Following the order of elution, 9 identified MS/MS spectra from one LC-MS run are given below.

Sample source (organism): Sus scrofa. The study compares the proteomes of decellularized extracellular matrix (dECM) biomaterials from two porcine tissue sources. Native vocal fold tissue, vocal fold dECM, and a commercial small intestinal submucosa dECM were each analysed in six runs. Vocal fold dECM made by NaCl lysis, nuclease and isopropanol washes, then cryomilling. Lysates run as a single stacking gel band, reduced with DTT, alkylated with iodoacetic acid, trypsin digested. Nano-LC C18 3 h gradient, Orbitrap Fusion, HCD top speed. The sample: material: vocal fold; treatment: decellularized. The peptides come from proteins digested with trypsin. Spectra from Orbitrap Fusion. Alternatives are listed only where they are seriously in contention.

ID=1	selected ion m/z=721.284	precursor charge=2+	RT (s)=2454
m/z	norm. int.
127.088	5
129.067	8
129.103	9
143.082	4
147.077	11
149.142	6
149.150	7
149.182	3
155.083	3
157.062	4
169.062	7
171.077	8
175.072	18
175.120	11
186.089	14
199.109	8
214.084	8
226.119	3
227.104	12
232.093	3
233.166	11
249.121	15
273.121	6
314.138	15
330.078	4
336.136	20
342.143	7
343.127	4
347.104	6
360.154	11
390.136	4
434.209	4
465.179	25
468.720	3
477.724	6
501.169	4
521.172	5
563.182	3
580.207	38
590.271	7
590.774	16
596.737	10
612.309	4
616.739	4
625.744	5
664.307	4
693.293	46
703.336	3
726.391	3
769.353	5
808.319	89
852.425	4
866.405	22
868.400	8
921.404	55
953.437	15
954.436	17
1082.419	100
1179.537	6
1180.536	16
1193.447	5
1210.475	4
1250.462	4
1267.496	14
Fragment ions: y1 = 175.120; y2 = 336.136; y3 = 465.179; y4 = 580.207; y5 = 693.293; y6 = 808.319; y7 = 921.404; y8 = 1082.419; y9 = 1210.475; y10 = 1267.496; b2 = 175.072; b3 = 232.093; b4 = 360.154; b5 = 521.172; y4-NH3 = 563.182; y9-NH3 = 1193.447; y9-H2O 2+ = 596.737; y10-NH3 2+ = 625.744; b2-H2O = 157.062; b3-H2O = 214.084; b4-H2O = 342.143; b4-NH3 = 343.127; a2 = 147.077; int GQ = 186.089; int SGQ = 273.121; int GQC[Carboxymethyl] = 347.104; int C[Carboxymethyl]LD = 390.136
Best hit: SSGQC[Carboxymethyl]LDIDEC[Carboxymethyl]R
Confidence: 99%
Formula: C54H88N16O26S2
Calculated mass: 1440.5497 Da

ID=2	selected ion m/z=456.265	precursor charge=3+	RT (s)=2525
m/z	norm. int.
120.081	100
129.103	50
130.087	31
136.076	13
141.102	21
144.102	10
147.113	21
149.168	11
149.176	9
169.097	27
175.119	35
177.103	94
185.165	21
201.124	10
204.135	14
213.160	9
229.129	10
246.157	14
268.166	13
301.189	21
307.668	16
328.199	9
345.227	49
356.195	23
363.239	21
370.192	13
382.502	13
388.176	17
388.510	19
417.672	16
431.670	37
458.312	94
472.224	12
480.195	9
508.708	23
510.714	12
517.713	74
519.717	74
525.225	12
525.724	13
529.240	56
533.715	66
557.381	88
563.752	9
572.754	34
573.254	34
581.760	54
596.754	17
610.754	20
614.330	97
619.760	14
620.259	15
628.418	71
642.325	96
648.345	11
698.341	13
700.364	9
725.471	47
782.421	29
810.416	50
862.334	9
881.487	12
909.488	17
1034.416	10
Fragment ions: y1 = 175.119; y2 = 246.157; y3 = 345.227; y4 = 458.312; y5 = 557.381; y6 = 628.418; y7 = 725.471; y7 2+ = 363.239; b5 = 529.240; b6 = 642.325; b7 2+ = 370.192; b8 = 810.416; b9 = 909.488; y2-NH3 = 229.129; y3-NH3 = 328.199; a6 = 614.330; a8 = 782.421; a9 = 881.487; int GLP = 268.166
Best hit: GREEGLPAVIVAR
Confidence: 99%
Formula: C59H103N19O18
Calculated mass: 1365.7728 Da
Taxon: Sus scrofa

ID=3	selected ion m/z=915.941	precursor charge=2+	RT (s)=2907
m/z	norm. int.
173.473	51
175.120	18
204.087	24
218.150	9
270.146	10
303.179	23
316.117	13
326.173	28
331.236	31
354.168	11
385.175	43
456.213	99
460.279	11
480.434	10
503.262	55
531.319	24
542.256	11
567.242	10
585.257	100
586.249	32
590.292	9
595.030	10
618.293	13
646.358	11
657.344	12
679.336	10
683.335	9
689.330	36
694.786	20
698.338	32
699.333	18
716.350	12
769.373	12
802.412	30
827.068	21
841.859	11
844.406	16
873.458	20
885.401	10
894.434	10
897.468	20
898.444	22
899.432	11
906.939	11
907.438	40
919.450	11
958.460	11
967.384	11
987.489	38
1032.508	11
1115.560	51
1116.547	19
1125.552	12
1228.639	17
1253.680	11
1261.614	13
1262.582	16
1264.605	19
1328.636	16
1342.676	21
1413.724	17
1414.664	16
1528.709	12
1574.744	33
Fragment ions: y1 = 175.120; y2 = 303.179; y4 = 503.262; y5 = 618.293; y6 = 689.330; y7 = 802.412; y8 = 873.458; y9 = 987.489; y10 = 1115.560; y11 = 1228.639; y12 = 1342.676; y13 = 1413.724; y14 = 1574.744; b6 = 716.350; b7 = 844.406; b8 = 958.460; b12 = 1328.636; b14 = 1528.709; b5-H2O = 585.257; b6-H2O = 698.338; b6-NH3 = 699.333; b10-NH3 = 1125.552; parent-H2O 2+ = 906.939; parent-NH3 2+ = 907.438; int DAE = 316.117
Best hit: KQC[Carboxymethyl]ANLQNAIADAEQR
Confidence: 99%
Formula: C73H123N25O28S
Calculated mass: 1829.8690 Da

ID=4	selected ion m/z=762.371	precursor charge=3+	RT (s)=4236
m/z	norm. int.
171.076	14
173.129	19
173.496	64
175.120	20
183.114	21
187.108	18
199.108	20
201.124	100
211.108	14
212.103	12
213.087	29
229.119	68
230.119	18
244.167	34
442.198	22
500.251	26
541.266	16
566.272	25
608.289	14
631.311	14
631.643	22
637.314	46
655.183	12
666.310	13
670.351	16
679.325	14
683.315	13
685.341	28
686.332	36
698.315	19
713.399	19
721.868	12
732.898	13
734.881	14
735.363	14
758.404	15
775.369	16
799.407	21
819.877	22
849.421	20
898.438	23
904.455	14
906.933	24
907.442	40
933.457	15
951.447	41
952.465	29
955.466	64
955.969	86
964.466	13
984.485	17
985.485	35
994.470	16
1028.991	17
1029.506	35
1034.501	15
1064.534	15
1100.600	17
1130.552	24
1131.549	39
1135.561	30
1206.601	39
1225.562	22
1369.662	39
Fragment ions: y2 = 244.167; y8 = 951.447; y9 = 1064.534; y10 = 1135.561; y11 = 1206.601; y12 = 1369.662; y12 2+ = 685.341; y13 2+ = 734.881; y15 2+ = 849.421; y16 2+ = 906.933; y17 2+ = 955.466; y17 3+ = 637.314; y18 2+ = 1028.991; y18 3+ = 686.332; b2 = 229.119; b2-H2O = 211.108; b8-H2O = 898.438; a2 = 201.124; int PDTQ = 442.198; int PDTQV = 541.266; y16 2+ isotope = 907.442; y17 2+ isotope = 955.969
Best hit: EVFPDTQVYAALGNHDFHPK
Confidence: 99%
Formula: C105H149N27O31
Calculated mass: 2284.0913 Da

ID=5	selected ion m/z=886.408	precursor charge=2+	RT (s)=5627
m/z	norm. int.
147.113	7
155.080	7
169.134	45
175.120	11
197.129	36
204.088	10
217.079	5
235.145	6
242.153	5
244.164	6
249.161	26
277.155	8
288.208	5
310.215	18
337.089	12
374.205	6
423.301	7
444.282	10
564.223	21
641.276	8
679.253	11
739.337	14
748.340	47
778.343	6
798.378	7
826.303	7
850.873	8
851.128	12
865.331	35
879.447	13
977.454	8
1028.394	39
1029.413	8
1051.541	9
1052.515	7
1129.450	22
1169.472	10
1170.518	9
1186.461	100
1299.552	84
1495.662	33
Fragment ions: y1 = 175.120; y4 = 564.223; y5 = 679.253; y6 = 865.331; y7 = 1028.394; y8 = 1129.450; y9 = 1186.461; y10 = 1299.552; y12 = 1495.662; y12 2+ = 748.340; b2 = 277.155; b3 = 374.205; y10-H2O 2+ = 641.276; y12-H2O 2+ = 739.337; a2 = 249.161; int PV-CO = 169.134; int PV = 197.129; int PVL = 310.215
Best hit: IYPVLGTYWDNC[Carboxymethyl]NR
Confidence: 99%
Formula: C80H114N20O24S
Calculated mass: 1770.8036 Da

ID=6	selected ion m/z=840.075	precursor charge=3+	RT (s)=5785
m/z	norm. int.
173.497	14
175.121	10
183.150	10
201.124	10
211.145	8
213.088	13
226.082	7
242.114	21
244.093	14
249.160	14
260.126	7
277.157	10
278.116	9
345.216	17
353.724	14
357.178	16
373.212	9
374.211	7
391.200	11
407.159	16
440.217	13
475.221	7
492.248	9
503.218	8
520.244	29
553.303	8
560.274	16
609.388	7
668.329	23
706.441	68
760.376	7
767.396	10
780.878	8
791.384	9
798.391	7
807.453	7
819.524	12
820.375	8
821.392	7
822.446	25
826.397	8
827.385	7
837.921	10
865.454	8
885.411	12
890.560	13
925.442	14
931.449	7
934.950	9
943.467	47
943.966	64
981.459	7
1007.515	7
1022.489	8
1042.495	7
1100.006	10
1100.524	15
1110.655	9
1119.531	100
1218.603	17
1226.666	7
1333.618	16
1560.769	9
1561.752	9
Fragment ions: y1 = 175.121; y6 = 798.391; y7 = 885.411; y8 = 1022.489; y9 = 1119.531; y9 2+ = 560.274; y10 = 1218.603; y11 = 1333.618; y13 = 1560.769; y13 2+ = 780.878; y16 2+ = 943.467; b2 = 277.157; b3 = 391.200; b4 = 520.244; y16-NH3 2+ = 934.950; b4-NH3 = 503.218; b7-H2O = 827.385; b18-H2O 2+ = 1042.495; a2 = 249.160; a4 = 492.248; int NEI = 357.178; int YNE = 407.159; int PDIN = 440.217; int PDINL = 553.303; int PDINLD = 668.329; y16 2+ isotope = 943.966
Best hit: IYNEIPDINLDVPHSYSMLER
Confidence: 90%
Formula: C112H172N28O36S
Calculated mass: 2517.2210 Da
Taxon: Sus scrofa

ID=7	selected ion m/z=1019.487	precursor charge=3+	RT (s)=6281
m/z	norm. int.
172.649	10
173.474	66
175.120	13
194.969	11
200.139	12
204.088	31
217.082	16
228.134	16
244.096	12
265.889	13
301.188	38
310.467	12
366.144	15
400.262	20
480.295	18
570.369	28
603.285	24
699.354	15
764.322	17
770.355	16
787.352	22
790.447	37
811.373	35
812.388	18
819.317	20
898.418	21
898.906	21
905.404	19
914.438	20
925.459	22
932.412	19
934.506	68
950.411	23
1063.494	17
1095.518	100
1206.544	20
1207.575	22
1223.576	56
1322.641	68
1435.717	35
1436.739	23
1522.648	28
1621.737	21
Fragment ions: y3 = 301.188; y4 = 400.262; y6 = 570.369; y8 = 790.447; y10 = 934.506; y11 = 1095.518; y12 = 1223.576; y13 = 1322.641; y14 = 1435.717; b7 = 787.352; b8 = 950.411; b9 = 1063.494; b13 = 1522.648; b14 = 1621.737; y12-NH3 = 1206.544; y12-H2O 2+ = 603.285; b8-H2O = 932.412; int VQ-CO = 200.139; int ES = 217.082; int VQ = 228.134; int DQ = 244.096
Best hit: LSVDQDEYIESENVIVQC[Carboxymethyl]GSGYGLVGPK
Confidence: 90%
Formula: C132H206N32O49S
Calculated mass: 3055.4332 Da

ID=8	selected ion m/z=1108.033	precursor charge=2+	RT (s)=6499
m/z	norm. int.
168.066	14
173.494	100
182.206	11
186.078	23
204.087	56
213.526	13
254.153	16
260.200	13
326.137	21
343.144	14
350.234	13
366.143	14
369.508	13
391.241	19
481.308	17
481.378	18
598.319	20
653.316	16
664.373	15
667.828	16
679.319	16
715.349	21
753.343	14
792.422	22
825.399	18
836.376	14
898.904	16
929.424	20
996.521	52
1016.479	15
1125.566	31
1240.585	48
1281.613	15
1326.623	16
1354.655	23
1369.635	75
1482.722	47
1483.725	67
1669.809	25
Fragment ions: y2 = 260.200; y3 = 391.241; y6 = 664.373; y10 = 996.521; y11 = 1125.566; y12 = 1240.585; y13 = 1369.635; y14 = 1482.722; b3-H2O = 254.153; b7-H2O = 715.349; y14 isotope = 1483.725
Best hit: LSATSSWLEDEGFGATTAMLK
Confidence: 90%
Formula: C97H151N23O34S
Calculated mass: 2214.0515 Da

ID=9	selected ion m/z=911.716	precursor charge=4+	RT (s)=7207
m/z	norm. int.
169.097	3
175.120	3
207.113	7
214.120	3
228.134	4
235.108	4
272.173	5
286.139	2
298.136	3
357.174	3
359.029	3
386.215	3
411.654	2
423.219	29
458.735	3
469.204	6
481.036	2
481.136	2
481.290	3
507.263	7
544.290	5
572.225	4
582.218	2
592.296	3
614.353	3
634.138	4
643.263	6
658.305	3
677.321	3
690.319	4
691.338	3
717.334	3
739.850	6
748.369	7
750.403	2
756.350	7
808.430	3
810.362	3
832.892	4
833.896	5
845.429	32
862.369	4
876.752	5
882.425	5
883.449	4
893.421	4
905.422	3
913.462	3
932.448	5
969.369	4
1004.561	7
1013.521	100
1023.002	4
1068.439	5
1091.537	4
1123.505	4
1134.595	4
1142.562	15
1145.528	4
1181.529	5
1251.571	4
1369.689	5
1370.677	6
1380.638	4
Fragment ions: y1 = 175.120; y2 = 272.173; y3 = 386.215; y5 = 544.290; y7 = 748.369; y8 = 845.429; y8 2+ = 423.219; y9 2+ = 458.735; y10 = 1013.521; y10 2+ = 507.263; y11 = 1142.562; y13 = 1369.689; b2 = 235.108; b11 = 1251.571; b12 2+ = 690.319; b13 2+ = 739.850; b15 2+ = 832.892; b16 2+ = 882.425; b8-H2O = 893.421; b19-H2O 2+ = 1023.002; a2 = 207.113; int PA = 169.097; int VN = 214.120; int QV = 228.134; int VEG = 286.139; int PNEQ = 469.204
Best hit: AYANDKFTPNEQVEGVVVTLVNLEPAPGFSANPR
Confidence: 99%
Formula: C163H251N43O52
Calculated mass: 3642.8318 Da